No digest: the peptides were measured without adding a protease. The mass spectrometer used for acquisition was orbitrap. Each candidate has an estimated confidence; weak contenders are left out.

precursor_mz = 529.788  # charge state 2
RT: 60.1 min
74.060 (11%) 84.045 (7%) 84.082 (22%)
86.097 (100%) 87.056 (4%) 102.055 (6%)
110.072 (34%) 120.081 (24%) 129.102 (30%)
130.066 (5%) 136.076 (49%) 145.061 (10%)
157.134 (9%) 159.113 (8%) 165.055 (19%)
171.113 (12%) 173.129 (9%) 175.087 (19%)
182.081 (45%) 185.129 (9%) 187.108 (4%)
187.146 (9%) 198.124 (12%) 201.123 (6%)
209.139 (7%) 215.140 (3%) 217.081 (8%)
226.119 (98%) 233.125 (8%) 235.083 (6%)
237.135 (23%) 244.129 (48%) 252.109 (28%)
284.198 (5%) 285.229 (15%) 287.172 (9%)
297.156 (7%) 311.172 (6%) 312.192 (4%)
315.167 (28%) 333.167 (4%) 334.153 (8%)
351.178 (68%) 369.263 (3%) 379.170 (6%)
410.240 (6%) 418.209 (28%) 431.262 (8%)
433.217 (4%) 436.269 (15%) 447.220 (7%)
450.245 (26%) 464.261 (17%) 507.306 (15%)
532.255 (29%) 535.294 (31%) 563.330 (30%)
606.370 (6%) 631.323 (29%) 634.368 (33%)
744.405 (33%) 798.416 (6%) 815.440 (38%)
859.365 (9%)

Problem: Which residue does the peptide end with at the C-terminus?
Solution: Tyrosine (Y)

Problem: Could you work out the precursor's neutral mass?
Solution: The value is 1057.561 Da, the product of (m/z − 1.00728) and 2.

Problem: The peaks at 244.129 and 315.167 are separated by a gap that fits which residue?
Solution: The separation is 71.038, consistent with alanine (A) at residue mass 71.037.

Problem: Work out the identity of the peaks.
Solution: 182.08 -> y1, 418.21 -> y3, 532.26 -> y4, 631.32 -> y5, 744.41 -> y6, 815.44 -> y7, 145.06 -> b2, 244.13 -> b3, 315.17 -> b4, 798.42 -> y7-NH3, 226.12 -> b3-H2O, 297.16 -> b4-H2O, 410.24 -> b5-H2O, 287.17 -> a4, 157.13 -> internal AL-CO, 159.11 -> internal SV-CO, 171.11 -> internal VA, 185.13 -> internal AL, 187.11 -> internal SV, 209.14 -> internal HV-CO, 237.14 -> internal HV, 252.11 -> internal NH, 284.20 -> internal VAL, 351.18 -> internal VNH, 450.25 -> internal VNHV, 464.26 -> internal LVNH, 86.10 -> immonium L/I, 87.06 -> immonium N, 110.07 -> immonium H, 136.08 -> immonium Y

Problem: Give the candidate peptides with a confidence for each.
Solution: GSVALVNHVY
Chance of being right: 99%